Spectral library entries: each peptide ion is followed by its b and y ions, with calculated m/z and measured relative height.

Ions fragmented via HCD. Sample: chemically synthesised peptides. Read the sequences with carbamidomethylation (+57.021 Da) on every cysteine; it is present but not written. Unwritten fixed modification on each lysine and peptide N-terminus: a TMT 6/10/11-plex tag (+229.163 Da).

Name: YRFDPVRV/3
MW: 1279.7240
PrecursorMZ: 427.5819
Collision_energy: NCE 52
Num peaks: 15
118.086 4 y1
235.658 1 y4^2
274.187 82 y2
275.171 100 b2^2
348.705 7 b3^2
373.256 25 y3
393.234 83 b1
406.219 69 b4^2
454.745 2 b5^2
470.309 64 y4
549.335 3 b2
582.330 11 b7^2
585.336 10 y5
696.403 2 b3
811.430 2 b4

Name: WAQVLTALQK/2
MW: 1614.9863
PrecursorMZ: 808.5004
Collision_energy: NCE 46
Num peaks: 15
376.276 44 y1
416.250 88 b1
487.287 75 b2
504.334 35 y2
615.345 100 b3
617.418 13 y3
688.456 9 y4
714.414 35 b4
789.503 8 y5
827.498 16 b5
902.587 4 y6
928.545 9 b6
999.582 3 b7
1001.656 1 y7
1112.667 1 b8

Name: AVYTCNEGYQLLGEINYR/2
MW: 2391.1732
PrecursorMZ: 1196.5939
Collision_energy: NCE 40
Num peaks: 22
175.119 30 y1
301.207 100 b1
338.182 15 y2
400.276 65 b2
452.225 8 y3
563.339 32 b3
565.309 23 y4
664.387 16 b4
751.373 14 y6
824.417 16 b5
864.457 8 y7
938.460 8 b6
977.541 10 y8
1067.503 8 b7
1105.600 8 y9
1124.524 21 b8
1287.588 12 b9
1325.685 18 y11
1415.646 8 b10
1454.727 7 y12
1728.801 6 y14
1829.849 6 y15

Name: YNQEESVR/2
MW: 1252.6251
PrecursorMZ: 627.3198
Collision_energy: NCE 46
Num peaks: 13
175.119 100 y1
274.187 12 y2
361.219 40 y3
393.234 51 b1
490.262 22 y4
507.276 57 b2
619.305 13 y5
635.335 65 b3
747.363 13 y6
764.378 52 b4
861.406 19 y7
893.420 41 b5
980.452 24 b6

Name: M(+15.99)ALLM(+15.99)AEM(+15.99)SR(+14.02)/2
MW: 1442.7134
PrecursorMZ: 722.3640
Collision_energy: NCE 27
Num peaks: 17
189.135 58 y1
276.167 14 y2
377.206 100 b1
423.202 56 y3
448.243 42 b2
552.245 9 y4
561.327 62 b3
674.411 62 b4
770.317 23 y6
821.446 25 b5
883.401 26 y7
892.483 11 b6
996.485 23 y8
1021.526 37 b7
1067.522 28 y9
1168.561 10 b8
1255.593 11 b9

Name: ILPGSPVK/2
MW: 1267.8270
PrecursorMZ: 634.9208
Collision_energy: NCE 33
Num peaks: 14
343.254 67 b1
376.276 30 y1
407.255 6 y6^2
456.338 81 b2
463.797 7 y7^2
553.391 2 b3
572.397 22 y3
610.413 3 b4
659.429 6 y4
697.445 9 b5
716.450 10 y5
813.503 100 y6
893.566 4 b7
926.587 25 y7

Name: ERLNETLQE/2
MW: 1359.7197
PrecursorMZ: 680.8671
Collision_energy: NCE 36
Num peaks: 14
148.060 12 y1
276.119 27 y2
359.213 14 b1
371.724 14 b4^2
436.245 61 b5^2
486.769 100 b6^2
515.314 13 b2
543.311 66 b7^2
607.341 98 b8^2
742.441 11 b4
871.484 37 b5
972.531 55 b6
1002.521 9 y8
1085.615 47 b7

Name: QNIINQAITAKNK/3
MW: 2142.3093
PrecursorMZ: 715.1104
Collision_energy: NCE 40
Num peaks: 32
358.229 43 b1
376.276 35 y1
424.292 7 y3^2
459.810 13 y4^2
472.272 78 b2
490.319 37 y2
510.334 27 y5^2
566.876 16 y6^2
585.356 100 b3
602.395 11 y7^2
666.424 10 y8^2
698.440 64 b4
723.446 19 y9^2
779.988 14 y10^2
812.483 46 b5
827.506 9 b11^2
836.530 7 y11^2
847.577 25 y3
884.528 8 b12^2
893.551 22 y12^2
918.614 29 y4
940.541 35 b6
1011.578 37 b7
1019.661 63 y5
1124.662 14 b8
1132.745 25 y6
1203.782 19 y7
1225.710 5 b9
1296.747 6 b10
1331.841 5 y8
1445.884 14 y9
1558.968 6 y10

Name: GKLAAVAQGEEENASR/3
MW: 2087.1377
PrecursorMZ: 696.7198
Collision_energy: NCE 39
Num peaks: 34
175.119 21 y1
262.151 5 y2
287.192 2 b1
322.728 8 b2^2
333.188 5 y3
379.270 18 b3^2
414.789 62 b4^2
447.231 19 y4
450.308 100 b5^2
499.842 68 b6^2
535.360 42 b7^2
576.274 14 y5
599.390 27 b8^2
627.900 11 b9^2
644.450 3 b2
692.422 17 b10^2
705.316 13 y6
756.943 9 b11^2
821.464 6 b12^2
828.571 5 b4
834.359 5 y7
878.486 3 b13^2
891.380 22 y8
899.608 7 b5
914.004 1 b14^2
957.520 5 b15^2
998.676 4 b6
1019.439 10 y9
1069.713 3 b7
1090.476 18 y10
1189.544 6 y11
1260.582 5 y12
1331.619 4 y13
1444.703 1 y14

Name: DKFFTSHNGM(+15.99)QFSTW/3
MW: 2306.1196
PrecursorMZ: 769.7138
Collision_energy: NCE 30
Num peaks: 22
205.097 88 y1
306.145 94 y2
345.197 24 b1
351.731 6 b2^2
393.177 6 y3
425.265 9 b3^2
498.800 15 b4^2
540.245 3 y4
549.323 27 b5^2
592.839 48 b6^2
661.369 91 b7^2
718.390 100 b8^2
746.901 82 b9^2
820.419 73 b10^2
884.448 45 b11^2
957.982 27 b12^2
996.592 3 b4
1001.498 15 b13^2
1052.022 6 b14^2
1097.640 6 b5
1184.672 9 b6
1321.730 3 b7